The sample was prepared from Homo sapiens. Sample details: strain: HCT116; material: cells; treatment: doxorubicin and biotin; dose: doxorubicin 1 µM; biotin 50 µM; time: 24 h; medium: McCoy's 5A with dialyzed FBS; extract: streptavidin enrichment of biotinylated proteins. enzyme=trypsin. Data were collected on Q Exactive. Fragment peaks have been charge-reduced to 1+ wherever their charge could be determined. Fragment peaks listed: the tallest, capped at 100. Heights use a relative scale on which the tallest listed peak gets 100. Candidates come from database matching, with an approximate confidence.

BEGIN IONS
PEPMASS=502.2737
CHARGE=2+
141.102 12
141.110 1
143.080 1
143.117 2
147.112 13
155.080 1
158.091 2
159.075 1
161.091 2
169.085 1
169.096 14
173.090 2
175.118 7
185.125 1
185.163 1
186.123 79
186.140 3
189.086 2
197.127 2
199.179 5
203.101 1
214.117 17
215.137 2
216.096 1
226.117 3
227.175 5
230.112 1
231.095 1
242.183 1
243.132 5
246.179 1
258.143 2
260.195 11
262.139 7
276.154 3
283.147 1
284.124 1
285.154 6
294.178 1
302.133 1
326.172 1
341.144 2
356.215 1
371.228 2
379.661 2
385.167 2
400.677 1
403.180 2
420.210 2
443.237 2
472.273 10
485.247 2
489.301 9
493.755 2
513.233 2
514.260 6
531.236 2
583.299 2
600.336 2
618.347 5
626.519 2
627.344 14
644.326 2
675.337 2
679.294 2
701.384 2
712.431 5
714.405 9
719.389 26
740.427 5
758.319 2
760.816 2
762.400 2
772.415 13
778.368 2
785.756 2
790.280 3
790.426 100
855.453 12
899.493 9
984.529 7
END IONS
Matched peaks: y1 147.112 | y2 260.195 | y4 489.301 | y5 618.347 | y6 719.389 | y7 790.426 | b2 214.117 | b3 285.154 | y2-H2O 242.183 | y3-NH3 371.228 | y4-NH3 472.273 | y5-H2O 600.336 | y6-H2O 701.384 | y7-H2O 772.415 | a2 186.123 | precursor-NH3 2+ 493.755 | int. AT-H2O 155.080 | int. AT 173.090 | int. TE-CO 203.101 | int. TQ 230.112 | int. TE 231.095 | int. ATE-H2O 284.124 | int. ATE 302.133 | int. ATET 403.180
Possible peptides:
1) NVATETQLK [0.99]
Formula: C42H74N12O16
Calculated mass: 1002.5346 Da
Mass error: -1.7 ppm
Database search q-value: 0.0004
Observed mass: 1002.533 Da